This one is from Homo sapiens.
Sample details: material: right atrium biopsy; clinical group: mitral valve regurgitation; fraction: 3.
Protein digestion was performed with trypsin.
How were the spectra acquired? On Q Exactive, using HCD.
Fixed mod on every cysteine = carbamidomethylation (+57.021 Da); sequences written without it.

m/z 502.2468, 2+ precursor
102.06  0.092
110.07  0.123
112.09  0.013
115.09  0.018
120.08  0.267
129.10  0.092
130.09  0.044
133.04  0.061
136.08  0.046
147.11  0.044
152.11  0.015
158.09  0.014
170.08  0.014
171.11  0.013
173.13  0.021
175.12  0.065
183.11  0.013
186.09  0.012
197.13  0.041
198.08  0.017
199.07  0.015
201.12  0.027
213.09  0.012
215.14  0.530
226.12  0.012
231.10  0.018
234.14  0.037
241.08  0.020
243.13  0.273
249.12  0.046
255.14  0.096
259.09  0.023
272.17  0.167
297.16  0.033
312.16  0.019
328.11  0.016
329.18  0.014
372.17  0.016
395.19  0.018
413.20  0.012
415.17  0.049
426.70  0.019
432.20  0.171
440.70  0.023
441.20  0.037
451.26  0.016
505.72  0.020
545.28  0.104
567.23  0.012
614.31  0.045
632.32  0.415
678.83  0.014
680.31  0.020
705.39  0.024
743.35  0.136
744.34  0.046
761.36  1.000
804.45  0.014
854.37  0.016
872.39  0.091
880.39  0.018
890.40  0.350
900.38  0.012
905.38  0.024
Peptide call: LEESLCPR
Reliability: firm
Precursor mass error: -1.4 ppm
Organism: Homo sapiens
Annotation: 175.12 -> y1, 272.17 -> y2, 432.20 -> y3, 545.28 -> y4, 632.32 -> y5, 761.36 -> y6, 890.40 -> y7, 243.13 -> b2, 372.17 -> b3, 158.09 -> y1-NH3, 255.14 -> y2-NH3, 415.17 -> y3-NH3, 614.31 -> y5-H2O, 743.35 -> y6-H2O, 872.39 -> y7-H2O, 441.20 -> b4-H2O, 215.14 -> a2, 173.13 -> SL-CO internal, 183.11 -> SL-H2O internal, 201.12 -> SL internal, 231.10 -> EE-CO internal, 241.08 -> EE-H2O internal, 259.09 -> EE internal, 102.06 -> E immonium, 112.09 -> R-NH3 immonium, 133.04 -> C(cam) immonium